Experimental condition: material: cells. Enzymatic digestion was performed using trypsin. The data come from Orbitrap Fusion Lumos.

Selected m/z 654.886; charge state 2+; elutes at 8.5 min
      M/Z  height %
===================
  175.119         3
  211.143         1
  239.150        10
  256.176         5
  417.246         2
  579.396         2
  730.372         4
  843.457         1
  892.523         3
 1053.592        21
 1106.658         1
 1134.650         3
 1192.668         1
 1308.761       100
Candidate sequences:
1. VRPLLPSELER (confidence 0.99)
Chemical formula: C58H101N17O17
Calculated monoisotopic mass: 1307.7561 Da
Matched intensity: 99%
Bonds covered: 5 of 10
Measured neutral mass: 1307.757 Da
Residues whose order the peaks leave open: V1-R2, P3-L4, P6-E8, L9-E10
Fragment annotation: y1 at 175.119; b2-NH3 at 239.150; b2 at 256.176; y3 at 417.246; b5 at 579.396; y6 at 730.372; y7 at 843.457; b8 at 892.523; y9 at 1053.592; a10 at 1106.658; b10 at 1134.650; y10-NH3 at 1192.668; p at 1308.761